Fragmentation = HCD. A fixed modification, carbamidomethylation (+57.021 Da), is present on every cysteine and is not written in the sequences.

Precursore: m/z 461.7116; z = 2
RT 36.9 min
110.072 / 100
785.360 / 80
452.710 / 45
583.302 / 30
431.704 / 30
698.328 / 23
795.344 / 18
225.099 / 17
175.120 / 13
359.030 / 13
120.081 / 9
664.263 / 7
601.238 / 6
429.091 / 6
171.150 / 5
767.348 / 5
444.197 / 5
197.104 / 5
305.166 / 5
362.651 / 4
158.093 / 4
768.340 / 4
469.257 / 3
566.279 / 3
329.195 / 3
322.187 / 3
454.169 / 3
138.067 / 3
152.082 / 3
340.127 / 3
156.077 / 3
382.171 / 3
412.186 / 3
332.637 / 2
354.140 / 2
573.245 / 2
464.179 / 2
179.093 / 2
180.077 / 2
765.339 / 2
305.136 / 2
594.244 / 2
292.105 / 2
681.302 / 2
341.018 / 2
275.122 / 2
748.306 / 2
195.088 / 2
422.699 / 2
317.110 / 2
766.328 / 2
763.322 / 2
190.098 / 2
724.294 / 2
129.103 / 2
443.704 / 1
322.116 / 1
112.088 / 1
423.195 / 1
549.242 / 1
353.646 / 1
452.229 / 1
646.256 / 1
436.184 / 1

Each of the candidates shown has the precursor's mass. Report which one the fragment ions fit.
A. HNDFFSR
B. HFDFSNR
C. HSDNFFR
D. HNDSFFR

Answer: C
Totals of matched b and y ions: 3 for A, 3 for B, 11 for C and 7 for D.

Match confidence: 90%
Peak assignments: {"175.120": "y1 +R", "322.187": "y2 +F", "469.257": "y3 +F", "583.302": "y4 +N", "698.328": "y5 +D", "785.360": "y6 +S", "225.099": "b2 +HS", "340.127": "b3 +D", "454.169": "b4 +N", "601.238": "b5 +F", "748.306": "b6 +F", "158.093": "y1-NH3", "305.166": "y2-NH3", "452.229": "y3-NH3", "566.279": "y4-NH3", "681.302": "y5-NH3", "767.348": "y6-H2O", "768.340": "y6-NH3", "322.116": "b3-H2O", "197.104": "a2", "573.245": "a5", "452.710": "p-H2O 2+", "317.110": "internal SDN", "464.179": "internal SDNF", "110.072": "imm H", "112.088": "imm R-NH3", "120.081": "imm F"}